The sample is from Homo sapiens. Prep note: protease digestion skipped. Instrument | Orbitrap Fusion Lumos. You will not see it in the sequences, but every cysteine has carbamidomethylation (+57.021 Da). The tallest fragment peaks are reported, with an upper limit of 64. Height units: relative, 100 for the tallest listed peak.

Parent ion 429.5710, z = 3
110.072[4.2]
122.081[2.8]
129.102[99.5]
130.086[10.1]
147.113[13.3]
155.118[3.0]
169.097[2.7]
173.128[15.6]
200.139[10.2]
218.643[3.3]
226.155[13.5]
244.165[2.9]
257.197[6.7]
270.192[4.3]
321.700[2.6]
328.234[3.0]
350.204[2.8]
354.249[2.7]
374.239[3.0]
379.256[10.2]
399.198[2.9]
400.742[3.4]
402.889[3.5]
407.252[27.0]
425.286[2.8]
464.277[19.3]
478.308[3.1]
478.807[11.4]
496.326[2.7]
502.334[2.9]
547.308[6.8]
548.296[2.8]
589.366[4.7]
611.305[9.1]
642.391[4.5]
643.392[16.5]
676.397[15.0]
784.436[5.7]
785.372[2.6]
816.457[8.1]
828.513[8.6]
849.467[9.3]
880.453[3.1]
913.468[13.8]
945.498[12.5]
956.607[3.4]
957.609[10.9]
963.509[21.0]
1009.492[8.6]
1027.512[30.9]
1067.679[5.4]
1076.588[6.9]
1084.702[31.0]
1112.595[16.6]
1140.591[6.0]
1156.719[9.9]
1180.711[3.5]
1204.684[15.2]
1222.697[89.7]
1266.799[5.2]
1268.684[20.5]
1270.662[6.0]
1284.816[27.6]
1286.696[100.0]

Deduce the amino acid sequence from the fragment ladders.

Precursor m/z 429.5710 at 3+ works out to 1285.691 Da neutral mass.

From the C-terminus, the y series, with water plus one proton (19.018) as its origin:
y1 147.113: +128.095 = K
y3 374.239: +227.126 = a gap that may be A + R, or L/I + N, or Q + V (this step gives no order)
y4 502.334: +128.095 = K
y5 589.366: +87.032 = S
y6 676.397: +87.031 = S
y8 880.453: +204.056 = a gap that may be G + M(+15.99) (this step gives no order)
Subtracting the last y ion from MH+: 406.25 = a gap that this step does not resolve

b series, N-terminal residue first, counted from a proton (1.007):
b2 270.192: +269.185 = a gap that may be L/I + R (this step gives no order)
b3 407.252: +137.060 = H
b4 464.277: +57.025 = G
b5 611.305: +147.028 = M(+15.99)
b7 785.372: +174.067 = possibly S + S
b8 913.468: +128.096 = K
b9 1027.512: +114.044 = N
b10 1140.591: +113.079 = L/I
Difference between MH+ less water and the last b ion: 128.10 = K

The steps fix [gap 269.185]HGM[Oxidation]SSKNLK, where a mass stands for residues that they leave open. L = Leu or Ile.

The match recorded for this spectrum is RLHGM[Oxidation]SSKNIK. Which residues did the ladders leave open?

- RL: calculated 269.185, observed 269.185
Total: 1285.692 Da calculated, 1285.691 Da from the precursor.

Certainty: 99%
What each peak is: 1286.696 -> parent | 129.102 -> y1-H2O | 1027.512 -> b9 | 407.252 -> b3 | 963.509 -> b9-CH4SO | 464.277 -> b4 | 1112.595 -> y10-H2O | 676.397 -> y6 | 913.468 -> b8 | 147.113 -> y1 | 379.256 -> a3 | 130.086 -> y1-NH3 | 849.467 -> b8-CH4SO | 611.305 -> b5 | 1009.492 -> b9-H2O | 816.457 -> y8-CH4SO | 1076.588 -> b10-CH4SO | 547.308 -> b5-CH4SO | 1140.591 -> b10 | 589.366 -> y5 | 270.192 -> b2 | 110.072 -> immonium H | 880.453 -> y8 | 374.239 -> y3 | 502.334 -> y4 | 785.372 -> b7